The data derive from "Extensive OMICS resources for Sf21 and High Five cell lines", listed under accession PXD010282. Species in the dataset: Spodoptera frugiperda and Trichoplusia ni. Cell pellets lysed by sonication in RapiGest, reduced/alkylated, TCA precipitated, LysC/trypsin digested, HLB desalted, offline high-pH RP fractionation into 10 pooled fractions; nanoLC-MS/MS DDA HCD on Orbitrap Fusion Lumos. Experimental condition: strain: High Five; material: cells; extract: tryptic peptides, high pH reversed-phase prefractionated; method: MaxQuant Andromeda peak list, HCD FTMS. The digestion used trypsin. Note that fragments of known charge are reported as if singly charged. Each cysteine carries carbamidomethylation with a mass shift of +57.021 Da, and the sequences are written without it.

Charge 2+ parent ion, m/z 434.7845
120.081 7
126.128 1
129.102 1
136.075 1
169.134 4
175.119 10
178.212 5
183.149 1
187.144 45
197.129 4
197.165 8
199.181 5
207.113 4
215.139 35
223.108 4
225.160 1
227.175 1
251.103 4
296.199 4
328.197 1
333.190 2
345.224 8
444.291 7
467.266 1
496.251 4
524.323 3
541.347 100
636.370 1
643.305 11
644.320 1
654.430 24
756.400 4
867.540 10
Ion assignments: y1 +R = 175.119 | y3 +VA = 345.224 | y4 +V = 444.291 | y5 +P = 541.347 | y6 +L = 654.430 | b2 +TL = 215.139 | y3-NH3 = 328.197 | y5-NH3 = 524.323 | b2-H2O = 197.129 | a2 = 187.144 | int(LL-CO) = 199.181 | int(LL) = 227.175 | int(PVV) = 296.199
Likeliest peptide: TLLPVVAR
How sure: high
Modifications: none; Chemical formula: C40H73N11O10; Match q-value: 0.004; Neutral mass: 867.554 Da; Peptide ends: one end was not made by the enzyme